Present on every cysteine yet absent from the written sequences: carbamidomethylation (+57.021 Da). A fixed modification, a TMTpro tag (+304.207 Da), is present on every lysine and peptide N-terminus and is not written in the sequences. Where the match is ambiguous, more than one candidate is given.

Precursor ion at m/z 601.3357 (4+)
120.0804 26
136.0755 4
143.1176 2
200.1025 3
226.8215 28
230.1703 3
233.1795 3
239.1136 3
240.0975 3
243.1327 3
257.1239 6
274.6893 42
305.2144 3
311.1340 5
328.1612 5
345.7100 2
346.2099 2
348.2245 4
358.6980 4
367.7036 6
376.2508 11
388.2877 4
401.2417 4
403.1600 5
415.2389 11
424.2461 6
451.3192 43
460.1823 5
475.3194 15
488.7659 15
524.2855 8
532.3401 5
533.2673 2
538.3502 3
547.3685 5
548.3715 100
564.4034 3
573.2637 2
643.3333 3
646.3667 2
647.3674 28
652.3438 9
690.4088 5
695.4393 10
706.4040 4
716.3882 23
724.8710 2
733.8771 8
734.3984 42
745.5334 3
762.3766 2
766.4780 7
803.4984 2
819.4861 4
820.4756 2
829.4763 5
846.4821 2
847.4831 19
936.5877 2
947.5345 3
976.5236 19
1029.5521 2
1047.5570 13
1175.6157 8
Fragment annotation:
mz,ion
120.0804,immonium F
136.0755,immonium Y
200.1025,int(AQ)
243.1327,int(LE)
257.1239,int(QQ)
274.6893,y2^2
305.2144,whole tag
328.1612,int(AQQ)
348.2245,y3^2
376.2508,b1
451.3192,y1
475.3194,b2
532.3401,b3
548.3715,y2
647.3674,b4
695.4393,y3
706.4040,a5
716.3882,b5-H2O
734.3984,b5
766.4780,y4
819.4861,a6
829.4763,b6-H2O
847.4831,b6
936.5877,y6
976.5236,b7
1029.5521,b8-H2O
1047.5570,b8
1175.6157,b9
Best match: AVGDSLEAQQYGIAFPK
Est. probability: 99%
Other contenders: none in contention
Modifications: only the fixed ones; Formula: C97[13C]14H174N22[15N]4O32; Precursor mass error: -0.1 ppm; Share of listed intensity explained: 72%; Bonds covered: 14 of 16; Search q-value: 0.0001

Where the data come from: The enzyme used for digestion was trypsin. Spectra from Orbitrap Fusion Lumos.